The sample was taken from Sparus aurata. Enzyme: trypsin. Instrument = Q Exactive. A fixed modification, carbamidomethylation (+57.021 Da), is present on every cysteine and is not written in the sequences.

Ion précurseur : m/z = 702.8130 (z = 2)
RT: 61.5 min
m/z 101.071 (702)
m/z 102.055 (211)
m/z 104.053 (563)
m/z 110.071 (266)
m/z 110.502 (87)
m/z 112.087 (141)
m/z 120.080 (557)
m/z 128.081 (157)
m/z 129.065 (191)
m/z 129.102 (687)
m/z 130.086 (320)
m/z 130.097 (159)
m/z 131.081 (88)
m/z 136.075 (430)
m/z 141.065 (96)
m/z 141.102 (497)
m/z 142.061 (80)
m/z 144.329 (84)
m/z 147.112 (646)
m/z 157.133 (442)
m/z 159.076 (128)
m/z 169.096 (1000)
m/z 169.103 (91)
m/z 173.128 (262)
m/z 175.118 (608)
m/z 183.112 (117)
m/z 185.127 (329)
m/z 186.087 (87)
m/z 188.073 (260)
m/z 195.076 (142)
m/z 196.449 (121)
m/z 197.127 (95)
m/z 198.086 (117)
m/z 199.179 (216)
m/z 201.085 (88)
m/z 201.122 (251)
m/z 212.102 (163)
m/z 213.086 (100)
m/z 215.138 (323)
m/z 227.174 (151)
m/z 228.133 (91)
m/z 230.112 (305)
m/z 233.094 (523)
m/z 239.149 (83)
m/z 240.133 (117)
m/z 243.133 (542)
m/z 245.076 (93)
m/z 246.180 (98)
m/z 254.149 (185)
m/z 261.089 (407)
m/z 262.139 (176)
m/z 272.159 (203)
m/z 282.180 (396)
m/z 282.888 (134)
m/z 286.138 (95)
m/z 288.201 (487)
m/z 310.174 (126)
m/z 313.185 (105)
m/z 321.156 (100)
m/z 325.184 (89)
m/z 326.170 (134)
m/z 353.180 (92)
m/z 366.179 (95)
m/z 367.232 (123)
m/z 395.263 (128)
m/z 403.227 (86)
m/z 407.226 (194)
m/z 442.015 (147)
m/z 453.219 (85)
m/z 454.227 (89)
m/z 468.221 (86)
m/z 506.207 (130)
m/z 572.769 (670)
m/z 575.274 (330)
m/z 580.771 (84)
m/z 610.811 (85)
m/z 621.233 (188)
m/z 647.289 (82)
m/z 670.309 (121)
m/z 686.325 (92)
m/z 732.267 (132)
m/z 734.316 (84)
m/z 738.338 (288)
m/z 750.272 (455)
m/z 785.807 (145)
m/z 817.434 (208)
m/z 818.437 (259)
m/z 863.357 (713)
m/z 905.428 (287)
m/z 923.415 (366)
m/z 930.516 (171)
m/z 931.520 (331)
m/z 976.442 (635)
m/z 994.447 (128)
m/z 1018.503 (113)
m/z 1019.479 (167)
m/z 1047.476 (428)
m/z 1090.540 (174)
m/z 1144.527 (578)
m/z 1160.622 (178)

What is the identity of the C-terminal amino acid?
That is lysine (K).

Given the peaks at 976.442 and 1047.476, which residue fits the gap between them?
It works out to 71.034, which fits alanine (A) (residue mass 71.037).

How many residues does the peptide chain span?
Number of residues: 12.

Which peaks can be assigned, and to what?
imm. E at 102.055 | imm. M at 104.053 | y1-H2O at 129.102 | y1-NH3 at 130.086 | y1 at 147.112 | a2 at 233.094 | b2 at 261.089 | y2 at 262.139 | PAL internal at 282.180 | PALI internal at 395.263 | y4 at 506.207 | y10(2+) at 572.769 | y5 at 621.233 | y6-H2O at 732.267 | y6 at 750.272 | y7 at 863.357 | y8 at 976.442 | y9 at 1047.476 | y10 at 1144.527

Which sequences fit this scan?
{"MEPALIEDDEDK": "99%"}

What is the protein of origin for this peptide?
Symplekin scaffold protein (SYMPK, A0A671V4Z1), residues 381 to 392.

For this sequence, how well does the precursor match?
Error in ppm: -0.8 (calculated m/z 702.8136).